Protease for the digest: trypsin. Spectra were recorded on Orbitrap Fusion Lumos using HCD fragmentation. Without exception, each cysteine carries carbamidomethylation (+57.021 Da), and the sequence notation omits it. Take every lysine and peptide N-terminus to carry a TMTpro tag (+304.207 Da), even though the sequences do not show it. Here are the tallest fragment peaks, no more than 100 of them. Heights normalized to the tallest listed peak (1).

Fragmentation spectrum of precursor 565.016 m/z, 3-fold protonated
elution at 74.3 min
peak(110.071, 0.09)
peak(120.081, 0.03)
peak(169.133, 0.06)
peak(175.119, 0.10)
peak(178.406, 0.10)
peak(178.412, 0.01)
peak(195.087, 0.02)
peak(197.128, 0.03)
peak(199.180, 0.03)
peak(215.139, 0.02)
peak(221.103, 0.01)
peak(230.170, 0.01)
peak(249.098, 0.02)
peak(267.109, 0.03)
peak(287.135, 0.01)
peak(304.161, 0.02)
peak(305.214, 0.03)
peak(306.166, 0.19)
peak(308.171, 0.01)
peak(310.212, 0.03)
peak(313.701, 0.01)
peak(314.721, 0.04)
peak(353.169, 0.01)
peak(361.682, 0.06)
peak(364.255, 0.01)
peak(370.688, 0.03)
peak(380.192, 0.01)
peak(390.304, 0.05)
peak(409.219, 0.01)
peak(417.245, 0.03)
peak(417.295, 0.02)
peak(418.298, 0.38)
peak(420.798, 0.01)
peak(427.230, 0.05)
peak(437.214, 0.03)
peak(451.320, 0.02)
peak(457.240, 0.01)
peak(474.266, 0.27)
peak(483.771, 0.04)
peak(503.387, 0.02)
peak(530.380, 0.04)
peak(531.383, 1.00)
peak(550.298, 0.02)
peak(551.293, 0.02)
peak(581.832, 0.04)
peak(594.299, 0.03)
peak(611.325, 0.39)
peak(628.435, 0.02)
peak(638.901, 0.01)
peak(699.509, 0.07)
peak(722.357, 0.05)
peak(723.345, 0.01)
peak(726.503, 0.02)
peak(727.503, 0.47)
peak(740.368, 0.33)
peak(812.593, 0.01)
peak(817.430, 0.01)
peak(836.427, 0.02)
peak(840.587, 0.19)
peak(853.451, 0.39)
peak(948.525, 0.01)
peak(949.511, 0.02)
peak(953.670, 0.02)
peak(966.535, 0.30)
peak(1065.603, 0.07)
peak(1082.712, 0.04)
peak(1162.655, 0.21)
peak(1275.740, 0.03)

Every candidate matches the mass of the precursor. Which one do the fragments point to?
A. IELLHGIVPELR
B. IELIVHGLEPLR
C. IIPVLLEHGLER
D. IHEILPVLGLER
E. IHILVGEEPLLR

Option C: IIPVLLEHGLER. Matched b and y ions: 5 for A, 3 for B, 24 for C, 7 for D and 3 for E.

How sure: near certain
Peak identities: b2 = 531.38, b4 = 727.50, y7 = 853.45, y5 = 611.33, b1 = 418.30, y6 = 740.37, y8 = 966.54, y4 = 474.27, y10 = 1162.66, b5 = 840.59, y5++ = 306.17, y1 = 175.12, immonium H = 110.07, y9 = 1065.60, a4 = 699.51, PV-CO internal = 169.13, y6-H2O++ = 361.68, y6-H2O = 722.36, y7++ = 427.23, a1 = 390.30, y8++ = 483.77, b7 = 1082.71, y10++ = 581.83, LEHG internal = 437.21, IPV internal = 310.21, y5-NH3 = 594.30, y11 = 1275.74, cleaved tag = 305.21, PV internal = 197.13, y6++ = 370.69, EH internal = 267.11, y3 = 417.25, b6 = 953.67, b3 = 628.44, a2 = 503.39, y2 = 304.16, EH-H2O internal = 249.10, HG internal = 195.09, y7-NH3 = 836.43, y8-NH3 = 949.51, HGL internal = 308.17, a5 = 812.59, y2-NH3 = 287.14, y4-NH3 = 457.24, b9++ = 638.90, y6-NH3 = 723.35, y8-H2O = 948.53, LEH internal = 380.19